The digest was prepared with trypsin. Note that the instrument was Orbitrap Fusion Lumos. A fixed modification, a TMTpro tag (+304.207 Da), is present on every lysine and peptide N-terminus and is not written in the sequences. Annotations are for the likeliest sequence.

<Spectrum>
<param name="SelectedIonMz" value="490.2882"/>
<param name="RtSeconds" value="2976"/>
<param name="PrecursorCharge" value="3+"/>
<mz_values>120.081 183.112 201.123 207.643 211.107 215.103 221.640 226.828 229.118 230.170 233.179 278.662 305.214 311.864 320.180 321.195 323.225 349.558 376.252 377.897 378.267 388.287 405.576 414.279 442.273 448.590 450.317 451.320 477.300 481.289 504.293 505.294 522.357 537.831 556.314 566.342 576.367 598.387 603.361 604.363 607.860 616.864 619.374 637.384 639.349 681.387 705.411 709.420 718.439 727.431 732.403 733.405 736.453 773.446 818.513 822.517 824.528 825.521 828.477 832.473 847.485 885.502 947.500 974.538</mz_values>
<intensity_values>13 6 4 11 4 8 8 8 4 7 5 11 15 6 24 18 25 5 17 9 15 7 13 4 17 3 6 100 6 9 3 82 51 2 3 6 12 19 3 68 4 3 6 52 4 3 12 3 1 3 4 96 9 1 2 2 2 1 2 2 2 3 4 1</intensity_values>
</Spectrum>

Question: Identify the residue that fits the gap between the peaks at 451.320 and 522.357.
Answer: Gap: 71.037 | Match: alanine (A) | Residue mass: 71.037

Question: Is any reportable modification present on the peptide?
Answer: Nope.

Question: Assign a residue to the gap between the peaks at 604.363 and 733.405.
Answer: The observed gap, 129.042, agrees with the residue mass of glutamate (E), 129.043.

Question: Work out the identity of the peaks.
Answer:
ion	m/z
int. EV-CO	201.123
int. EV-H2O	211.107
int. VD	215.103
int. EV	229.118
cleaved tag	305.214
b1+	376.252
y1+	451.320
a2+	477.300
b2+	505.294
y2+	522.357
a3+	576.367
b3+	604.363
y3-H2O+	619.374
y3+	637.384
a4+	705.411
y4-H2O+	718.439
b4+	733.405
y4+	736.453
b5+	832.473
y5-H2O+	847.485
b6+	947.500

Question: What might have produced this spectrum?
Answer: AEVEVDAK (firm, 99%)

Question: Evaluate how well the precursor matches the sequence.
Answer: m/z (calc) = 490.2883; error = -0.2 ppm.

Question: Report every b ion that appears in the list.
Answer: b1, b2, b3, b4, b5 and b6.

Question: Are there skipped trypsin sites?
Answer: Missed sites: 0.